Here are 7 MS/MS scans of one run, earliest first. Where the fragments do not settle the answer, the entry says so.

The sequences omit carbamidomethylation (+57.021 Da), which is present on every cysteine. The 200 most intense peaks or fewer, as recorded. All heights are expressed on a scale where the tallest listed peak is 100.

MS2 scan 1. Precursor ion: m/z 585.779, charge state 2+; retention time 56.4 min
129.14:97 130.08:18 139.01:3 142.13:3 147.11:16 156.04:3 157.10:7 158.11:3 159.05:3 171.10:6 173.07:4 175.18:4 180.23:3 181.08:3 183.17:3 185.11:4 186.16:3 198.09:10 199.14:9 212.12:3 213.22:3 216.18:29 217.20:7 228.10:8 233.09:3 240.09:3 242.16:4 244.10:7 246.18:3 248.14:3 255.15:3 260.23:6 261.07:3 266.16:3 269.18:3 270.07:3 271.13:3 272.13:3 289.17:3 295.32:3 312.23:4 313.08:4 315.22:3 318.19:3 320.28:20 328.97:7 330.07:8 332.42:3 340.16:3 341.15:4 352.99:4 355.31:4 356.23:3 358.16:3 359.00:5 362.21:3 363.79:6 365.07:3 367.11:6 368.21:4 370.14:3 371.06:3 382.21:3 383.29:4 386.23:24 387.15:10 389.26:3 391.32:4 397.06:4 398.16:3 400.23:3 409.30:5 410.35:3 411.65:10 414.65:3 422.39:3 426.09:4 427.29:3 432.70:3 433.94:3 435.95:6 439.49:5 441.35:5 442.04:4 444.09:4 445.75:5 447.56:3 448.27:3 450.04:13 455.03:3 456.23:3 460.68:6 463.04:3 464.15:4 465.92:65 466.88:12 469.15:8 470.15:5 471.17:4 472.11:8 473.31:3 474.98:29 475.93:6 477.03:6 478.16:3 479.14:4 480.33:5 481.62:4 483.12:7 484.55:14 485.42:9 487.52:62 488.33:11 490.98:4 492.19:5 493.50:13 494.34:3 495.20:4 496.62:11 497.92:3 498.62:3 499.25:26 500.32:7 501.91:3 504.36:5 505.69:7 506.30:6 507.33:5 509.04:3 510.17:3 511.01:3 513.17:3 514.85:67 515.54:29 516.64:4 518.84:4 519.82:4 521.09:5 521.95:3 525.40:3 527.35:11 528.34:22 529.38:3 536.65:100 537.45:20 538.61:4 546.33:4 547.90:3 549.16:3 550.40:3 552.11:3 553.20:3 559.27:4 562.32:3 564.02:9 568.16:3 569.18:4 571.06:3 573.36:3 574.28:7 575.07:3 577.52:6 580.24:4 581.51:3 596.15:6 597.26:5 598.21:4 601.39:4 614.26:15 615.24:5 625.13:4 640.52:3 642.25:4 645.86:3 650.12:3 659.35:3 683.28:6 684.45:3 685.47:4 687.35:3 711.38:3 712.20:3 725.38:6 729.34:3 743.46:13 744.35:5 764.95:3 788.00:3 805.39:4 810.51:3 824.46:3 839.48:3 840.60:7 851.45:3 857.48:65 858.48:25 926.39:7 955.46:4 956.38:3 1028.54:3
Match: SKNEDLGS[Phospho]LK - 0.99
Mods: phosphorylation on S8 | Monoisotopic mass: 1169.5329 Da | Organism: Saccharomyces cerevisiae | Observed mass: 1169.543 Da
Fragment assignments:
mz,ion
129.14,y1-H2O+
147.11,y1+
198.09,b2-H2O+
216.18,b2+
260.23,y2+
330.07,b3+
386.23,y4-H3PO4+
493.50,y9-H3PO4++
499.25,y5-H3PO4+
500.32,y5-H3PO4+ isotope
536.65,prec-H3PO4++
574.28,b5+
614.26,y6-H3PO4+
615.24,y6-H3PO4+ isotope
687.35,b6+
743.46,y7-H3PO4+
857.48,y8-H3PO4+
858.48,y8-H3PO4+ isotope

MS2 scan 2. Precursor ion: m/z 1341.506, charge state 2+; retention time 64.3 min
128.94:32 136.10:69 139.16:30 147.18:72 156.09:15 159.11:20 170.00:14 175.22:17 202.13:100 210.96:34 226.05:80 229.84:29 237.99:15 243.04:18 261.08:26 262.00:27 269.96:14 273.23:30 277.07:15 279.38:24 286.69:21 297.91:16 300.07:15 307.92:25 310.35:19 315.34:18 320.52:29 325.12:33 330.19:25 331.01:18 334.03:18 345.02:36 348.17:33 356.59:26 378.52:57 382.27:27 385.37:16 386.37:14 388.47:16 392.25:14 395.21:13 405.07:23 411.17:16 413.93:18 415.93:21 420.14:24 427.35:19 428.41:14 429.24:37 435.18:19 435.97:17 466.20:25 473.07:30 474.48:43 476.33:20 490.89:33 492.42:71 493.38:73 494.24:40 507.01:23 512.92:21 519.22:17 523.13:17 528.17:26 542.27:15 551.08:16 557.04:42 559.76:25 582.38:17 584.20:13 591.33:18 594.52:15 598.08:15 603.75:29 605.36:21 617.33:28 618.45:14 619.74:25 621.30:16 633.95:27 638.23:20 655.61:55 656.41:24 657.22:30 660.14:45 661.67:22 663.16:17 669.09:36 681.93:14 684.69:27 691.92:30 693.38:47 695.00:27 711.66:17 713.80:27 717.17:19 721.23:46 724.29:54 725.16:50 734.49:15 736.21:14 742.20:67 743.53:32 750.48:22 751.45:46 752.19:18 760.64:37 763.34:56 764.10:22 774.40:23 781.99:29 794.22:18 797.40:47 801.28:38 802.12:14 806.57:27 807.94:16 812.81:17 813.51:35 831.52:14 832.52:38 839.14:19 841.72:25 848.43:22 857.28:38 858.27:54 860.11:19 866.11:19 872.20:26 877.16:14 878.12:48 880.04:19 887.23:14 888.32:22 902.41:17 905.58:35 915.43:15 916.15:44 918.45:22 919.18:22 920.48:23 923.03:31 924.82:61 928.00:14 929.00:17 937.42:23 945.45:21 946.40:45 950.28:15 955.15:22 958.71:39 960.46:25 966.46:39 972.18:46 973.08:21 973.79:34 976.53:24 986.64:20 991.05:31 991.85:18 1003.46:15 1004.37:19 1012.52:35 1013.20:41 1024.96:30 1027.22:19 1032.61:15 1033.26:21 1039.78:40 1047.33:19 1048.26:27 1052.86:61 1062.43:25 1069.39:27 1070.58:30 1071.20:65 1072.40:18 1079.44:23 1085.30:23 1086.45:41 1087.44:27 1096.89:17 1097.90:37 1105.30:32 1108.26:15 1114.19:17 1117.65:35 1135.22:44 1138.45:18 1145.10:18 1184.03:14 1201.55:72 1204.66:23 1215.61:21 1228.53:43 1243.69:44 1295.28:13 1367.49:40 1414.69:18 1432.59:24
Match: unassigned
Observed mass: 2680.997 Da

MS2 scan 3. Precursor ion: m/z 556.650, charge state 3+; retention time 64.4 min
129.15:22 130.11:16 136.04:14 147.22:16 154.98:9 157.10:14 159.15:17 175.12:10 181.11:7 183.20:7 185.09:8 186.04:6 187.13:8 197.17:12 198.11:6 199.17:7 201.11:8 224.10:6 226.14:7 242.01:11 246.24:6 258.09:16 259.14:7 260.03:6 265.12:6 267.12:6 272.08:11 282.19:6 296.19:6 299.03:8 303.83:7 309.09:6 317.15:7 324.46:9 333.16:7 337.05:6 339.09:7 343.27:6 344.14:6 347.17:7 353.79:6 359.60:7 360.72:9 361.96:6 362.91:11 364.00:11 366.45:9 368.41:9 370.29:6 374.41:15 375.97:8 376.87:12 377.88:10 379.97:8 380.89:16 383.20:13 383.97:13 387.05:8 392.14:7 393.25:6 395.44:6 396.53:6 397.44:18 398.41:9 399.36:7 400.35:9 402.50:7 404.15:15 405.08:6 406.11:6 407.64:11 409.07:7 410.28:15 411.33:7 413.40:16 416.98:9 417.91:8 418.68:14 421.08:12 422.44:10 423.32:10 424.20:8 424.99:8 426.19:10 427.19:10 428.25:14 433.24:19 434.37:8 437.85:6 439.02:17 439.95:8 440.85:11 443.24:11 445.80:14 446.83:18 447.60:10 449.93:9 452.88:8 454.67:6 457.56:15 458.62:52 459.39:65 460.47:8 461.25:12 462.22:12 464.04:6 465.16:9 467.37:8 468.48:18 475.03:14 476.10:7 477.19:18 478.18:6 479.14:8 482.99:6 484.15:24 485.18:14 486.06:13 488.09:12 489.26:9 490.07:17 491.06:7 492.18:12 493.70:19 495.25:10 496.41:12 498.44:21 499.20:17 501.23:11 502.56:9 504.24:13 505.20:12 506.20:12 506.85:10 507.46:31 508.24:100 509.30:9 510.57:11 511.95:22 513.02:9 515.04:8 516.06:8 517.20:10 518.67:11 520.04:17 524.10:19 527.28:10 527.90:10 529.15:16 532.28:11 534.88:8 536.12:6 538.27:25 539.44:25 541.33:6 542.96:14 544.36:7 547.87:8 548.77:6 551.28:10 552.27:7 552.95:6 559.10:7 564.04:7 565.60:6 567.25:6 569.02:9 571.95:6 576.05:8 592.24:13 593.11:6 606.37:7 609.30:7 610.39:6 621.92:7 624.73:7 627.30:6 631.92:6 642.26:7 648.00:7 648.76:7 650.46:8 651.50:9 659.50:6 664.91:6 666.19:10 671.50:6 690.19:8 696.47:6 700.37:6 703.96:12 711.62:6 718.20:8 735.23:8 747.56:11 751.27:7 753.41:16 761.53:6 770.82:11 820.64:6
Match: KAGQTHLGQPVFASVK - 0.35
Observed mass: 1666.928 Da
Fragment assignments:
mz,ion
147.22,y1+
246.24,y2+
333.16,y3+
397.44,b8++
404.15,y4+
461.25,b9++
508.24,b15+++
551.28,y5+
650.46,y6+
747.56,y7+

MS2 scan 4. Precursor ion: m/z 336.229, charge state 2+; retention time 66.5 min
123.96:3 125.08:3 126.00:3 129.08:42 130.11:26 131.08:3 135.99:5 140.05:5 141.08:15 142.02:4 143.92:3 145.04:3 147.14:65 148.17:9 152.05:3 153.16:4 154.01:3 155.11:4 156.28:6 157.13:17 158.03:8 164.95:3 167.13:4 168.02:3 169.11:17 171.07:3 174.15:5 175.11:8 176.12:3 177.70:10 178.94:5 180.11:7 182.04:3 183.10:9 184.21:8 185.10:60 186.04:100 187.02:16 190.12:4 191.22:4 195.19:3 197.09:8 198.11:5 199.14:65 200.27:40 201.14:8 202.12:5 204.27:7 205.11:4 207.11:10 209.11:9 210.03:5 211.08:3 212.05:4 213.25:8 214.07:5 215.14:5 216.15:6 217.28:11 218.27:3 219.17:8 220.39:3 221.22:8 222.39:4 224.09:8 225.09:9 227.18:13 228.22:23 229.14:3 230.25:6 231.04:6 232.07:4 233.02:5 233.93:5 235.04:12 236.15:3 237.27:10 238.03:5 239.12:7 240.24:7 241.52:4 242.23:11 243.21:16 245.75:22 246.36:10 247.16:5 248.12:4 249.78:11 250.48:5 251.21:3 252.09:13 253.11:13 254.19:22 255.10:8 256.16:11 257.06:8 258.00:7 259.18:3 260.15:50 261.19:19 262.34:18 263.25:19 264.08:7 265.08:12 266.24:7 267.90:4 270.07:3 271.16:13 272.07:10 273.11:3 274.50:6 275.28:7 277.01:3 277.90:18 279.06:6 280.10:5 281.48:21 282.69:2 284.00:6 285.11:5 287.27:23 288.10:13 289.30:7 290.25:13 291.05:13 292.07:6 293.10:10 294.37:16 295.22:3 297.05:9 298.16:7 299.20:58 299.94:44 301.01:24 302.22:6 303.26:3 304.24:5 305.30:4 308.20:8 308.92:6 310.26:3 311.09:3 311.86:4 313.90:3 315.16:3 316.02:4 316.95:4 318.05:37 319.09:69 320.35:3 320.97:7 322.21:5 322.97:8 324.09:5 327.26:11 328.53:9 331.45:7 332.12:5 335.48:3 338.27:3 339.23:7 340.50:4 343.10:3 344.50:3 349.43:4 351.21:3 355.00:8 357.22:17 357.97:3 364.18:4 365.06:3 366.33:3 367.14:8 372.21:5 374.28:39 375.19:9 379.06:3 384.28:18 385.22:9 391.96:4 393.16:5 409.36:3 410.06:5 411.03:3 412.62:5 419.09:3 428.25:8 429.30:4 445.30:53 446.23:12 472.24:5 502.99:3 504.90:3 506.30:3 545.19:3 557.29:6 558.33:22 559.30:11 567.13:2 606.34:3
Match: AAGVILK - 0.80
Observed mass: 670.443 Da
Fragment assignments:
mz,ion
129.08,y1-H2O+
147.14,y1+
242.23,y2-H2O+
260.15,y2+
299.20,b4+
327.26,prec-H2O++

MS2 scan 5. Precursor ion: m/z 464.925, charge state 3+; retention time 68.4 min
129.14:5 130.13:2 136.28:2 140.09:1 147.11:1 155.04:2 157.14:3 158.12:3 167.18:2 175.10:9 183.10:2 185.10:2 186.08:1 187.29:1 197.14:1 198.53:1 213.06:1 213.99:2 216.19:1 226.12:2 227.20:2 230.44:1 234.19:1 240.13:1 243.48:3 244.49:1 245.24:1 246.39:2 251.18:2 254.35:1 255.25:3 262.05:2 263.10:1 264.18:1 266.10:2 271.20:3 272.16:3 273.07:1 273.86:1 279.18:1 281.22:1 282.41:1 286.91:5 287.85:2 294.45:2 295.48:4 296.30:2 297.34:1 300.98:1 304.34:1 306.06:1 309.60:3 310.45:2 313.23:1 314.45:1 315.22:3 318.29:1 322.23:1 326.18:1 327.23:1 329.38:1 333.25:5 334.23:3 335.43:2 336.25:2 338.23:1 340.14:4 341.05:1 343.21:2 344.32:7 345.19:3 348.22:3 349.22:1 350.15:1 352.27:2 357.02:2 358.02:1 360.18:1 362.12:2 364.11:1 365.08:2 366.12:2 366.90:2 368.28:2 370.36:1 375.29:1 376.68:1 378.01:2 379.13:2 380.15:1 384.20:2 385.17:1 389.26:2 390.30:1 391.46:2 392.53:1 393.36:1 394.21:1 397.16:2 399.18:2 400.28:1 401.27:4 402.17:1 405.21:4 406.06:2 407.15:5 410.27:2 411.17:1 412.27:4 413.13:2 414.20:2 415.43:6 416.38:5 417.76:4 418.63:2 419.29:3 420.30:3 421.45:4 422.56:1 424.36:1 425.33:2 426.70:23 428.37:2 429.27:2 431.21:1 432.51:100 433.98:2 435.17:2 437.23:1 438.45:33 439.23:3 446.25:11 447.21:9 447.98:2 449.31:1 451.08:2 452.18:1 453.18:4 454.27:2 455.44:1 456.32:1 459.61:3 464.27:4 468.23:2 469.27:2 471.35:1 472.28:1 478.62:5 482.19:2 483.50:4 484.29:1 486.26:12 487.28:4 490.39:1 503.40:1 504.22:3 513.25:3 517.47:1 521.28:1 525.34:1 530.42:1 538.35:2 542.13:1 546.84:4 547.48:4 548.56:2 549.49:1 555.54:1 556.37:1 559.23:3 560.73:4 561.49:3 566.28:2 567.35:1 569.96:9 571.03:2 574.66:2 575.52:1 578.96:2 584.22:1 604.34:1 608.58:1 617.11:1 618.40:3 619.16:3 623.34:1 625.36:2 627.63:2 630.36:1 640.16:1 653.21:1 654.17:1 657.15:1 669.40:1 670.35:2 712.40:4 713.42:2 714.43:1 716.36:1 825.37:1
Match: STENEGFKLVIR - 0.35
Observed mass: 1391.753 Da
Fragment assignments:
mz,ion
175.10,y1+
432.51,b4+
438.45,b8-H2O++

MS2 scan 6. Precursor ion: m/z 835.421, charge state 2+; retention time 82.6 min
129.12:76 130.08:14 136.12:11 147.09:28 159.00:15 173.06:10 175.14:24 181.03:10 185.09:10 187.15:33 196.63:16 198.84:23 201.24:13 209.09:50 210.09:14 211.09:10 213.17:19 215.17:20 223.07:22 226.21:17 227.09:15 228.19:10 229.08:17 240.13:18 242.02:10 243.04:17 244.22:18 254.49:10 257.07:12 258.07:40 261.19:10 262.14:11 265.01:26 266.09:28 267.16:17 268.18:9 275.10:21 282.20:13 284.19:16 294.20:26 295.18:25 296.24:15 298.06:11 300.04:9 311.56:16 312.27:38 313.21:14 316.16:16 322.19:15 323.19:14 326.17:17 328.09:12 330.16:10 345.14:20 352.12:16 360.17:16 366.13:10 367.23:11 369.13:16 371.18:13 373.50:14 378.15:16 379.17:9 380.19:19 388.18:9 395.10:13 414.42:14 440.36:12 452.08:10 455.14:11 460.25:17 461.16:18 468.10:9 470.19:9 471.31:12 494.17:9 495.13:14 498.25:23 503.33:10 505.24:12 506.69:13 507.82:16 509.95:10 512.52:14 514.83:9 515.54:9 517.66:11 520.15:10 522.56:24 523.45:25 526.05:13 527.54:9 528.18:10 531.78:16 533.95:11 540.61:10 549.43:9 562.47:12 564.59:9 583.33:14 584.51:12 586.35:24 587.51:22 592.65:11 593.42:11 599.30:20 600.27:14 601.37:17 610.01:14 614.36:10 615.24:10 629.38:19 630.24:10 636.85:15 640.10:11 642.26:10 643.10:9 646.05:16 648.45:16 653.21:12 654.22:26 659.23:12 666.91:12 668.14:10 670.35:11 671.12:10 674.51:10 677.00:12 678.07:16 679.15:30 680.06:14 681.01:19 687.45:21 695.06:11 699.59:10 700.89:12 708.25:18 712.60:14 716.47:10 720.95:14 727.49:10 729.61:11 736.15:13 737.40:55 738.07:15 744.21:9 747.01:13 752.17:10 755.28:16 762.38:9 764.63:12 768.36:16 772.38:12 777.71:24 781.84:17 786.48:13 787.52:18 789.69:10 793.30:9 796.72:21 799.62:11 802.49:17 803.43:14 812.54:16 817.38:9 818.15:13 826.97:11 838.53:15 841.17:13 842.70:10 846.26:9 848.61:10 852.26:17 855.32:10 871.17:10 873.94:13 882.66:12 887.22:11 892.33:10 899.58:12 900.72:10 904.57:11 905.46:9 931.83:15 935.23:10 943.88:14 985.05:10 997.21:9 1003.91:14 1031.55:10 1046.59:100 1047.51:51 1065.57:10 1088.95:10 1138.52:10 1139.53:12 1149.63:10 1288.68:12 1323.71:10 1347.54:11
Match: ITS[Phospho]NKPFDTPTIQK - 0.85; IT[Phospho]SNKPFDTPTIQK - 0.10
Mods: phosphorylation on S3 | Monoisotopic mass: 1668.8124 Da | Organism: Saccharomyces cerevisiae | Observed mass: 1668.827 Da
Fragment assignments (top candidate):
mz,ion
129.12,y1-H2O+
147.09,y1+
187.15,a2+
215.17,b2+
258.07,y2-NH3+
275.10,y2+
284.19,b3-H3PO4+
388.18,y3+
586.35,y5+
687.45,y6+
802.49,y7+
1046.59,y9+
1047.51,y9+ isotope
1288.68,y11+

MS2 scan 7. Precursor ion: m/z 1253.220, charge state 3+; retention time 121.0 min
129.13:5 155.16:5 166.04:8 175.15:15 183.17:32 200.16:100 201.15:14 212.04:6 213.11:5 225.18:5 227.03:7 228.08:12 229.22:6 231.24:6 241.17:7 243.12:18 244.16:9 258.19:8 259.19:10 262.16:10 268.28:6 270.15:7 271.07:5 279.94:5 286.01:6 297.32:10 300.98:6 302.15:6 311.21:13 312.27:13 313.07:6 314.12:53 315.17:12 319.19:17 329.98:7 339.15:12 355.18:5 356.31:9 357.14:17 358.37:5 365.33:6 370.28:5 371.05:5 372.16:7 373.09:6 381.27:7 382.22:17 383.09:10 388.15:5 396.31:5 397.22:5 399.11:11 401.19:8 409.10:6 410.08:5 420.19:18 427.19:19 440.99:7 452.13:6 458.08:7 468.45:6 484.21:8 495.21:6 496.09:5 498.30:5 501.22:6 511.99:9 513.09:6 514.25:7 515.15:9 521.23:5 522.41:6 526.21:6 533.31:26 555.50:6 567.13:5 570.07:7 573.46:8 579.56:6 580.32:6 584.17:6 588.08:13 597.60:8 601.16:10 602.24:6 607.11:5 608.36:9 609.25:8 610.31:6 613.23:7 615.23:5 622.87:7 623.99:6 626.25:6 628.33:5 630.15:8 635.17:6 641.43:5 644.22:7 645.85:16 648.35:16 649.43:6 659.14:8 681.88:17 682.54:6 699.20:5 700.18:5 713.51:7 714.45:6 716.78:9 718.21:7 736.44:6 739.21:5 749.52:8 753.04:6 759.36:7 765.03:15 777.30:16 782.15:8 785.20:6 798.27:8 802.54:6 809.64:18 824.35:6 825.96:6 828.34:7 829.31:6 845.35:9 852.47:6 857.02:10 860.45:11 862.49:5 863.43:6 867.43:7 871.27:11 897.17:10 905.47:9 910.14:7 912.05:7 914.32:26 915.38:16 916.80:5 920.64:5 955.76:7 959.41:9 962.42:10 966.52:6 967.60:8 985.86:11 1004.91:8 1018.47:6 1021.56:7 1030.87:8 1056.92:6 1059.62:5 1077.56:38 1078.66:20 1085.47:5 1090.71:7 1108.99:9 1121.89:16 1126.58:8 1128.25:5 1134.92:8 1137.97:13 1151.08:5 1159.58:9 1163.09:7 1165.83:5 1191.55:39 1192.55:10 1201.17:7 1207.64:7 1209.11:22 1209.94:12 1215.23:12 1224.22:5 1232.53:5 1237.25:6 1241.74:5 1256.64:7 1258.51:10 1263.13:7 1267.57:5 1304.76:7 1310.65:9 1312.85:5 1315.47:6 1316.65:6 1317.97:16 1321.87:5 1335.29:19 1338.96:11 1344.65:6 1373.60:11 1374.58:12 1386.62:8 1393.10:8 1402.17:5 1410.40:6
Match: AQNIESSIIEEEEEAEEQNNS[Phospho]INYHEDITGSR - 0.80; AQNIES[Phospho]SIIEEEEEAEEQNNSINYHEDITGSR - 0.10; AQNIESS[Phospho]IIEEEEEAEEQNNSINYHEDITGSR - 0.10
Organism: Saccharomyces cerevisiae | Observed mass: 3756.638 Da
Fragment assignments (top candidate):
mz,ion
175.15,y1+
183.17,b2-NH3+
200.16,b2+
262.16,y2+
314.12,b3+
319.19,y3+
420.19,y4+
427.19,b4+
533.31,y5+
648.35,y6+
649.43,y6+ isotope
759.36,y7-H2O+
777.30,y7+
914.32,y8+ or y15++
1077.56,y9+
1078.66,y9+ isotope
1085.47,b10+
1191.55,y10+
1192.55,y10+ isotope
1373.60,b24-H3PO4++ or y12-H3PO4+

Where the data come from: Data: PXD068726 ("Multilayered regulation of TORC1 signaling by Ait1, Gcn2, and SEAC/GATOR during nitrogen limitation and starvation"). The sample derives from Saccharomyces cerevisiae. Proteolysis was carried out with trypsin. Data were collected on Orbitrap Fusion Lumos. MS2 resolution: low (0.5 m/z tolerance).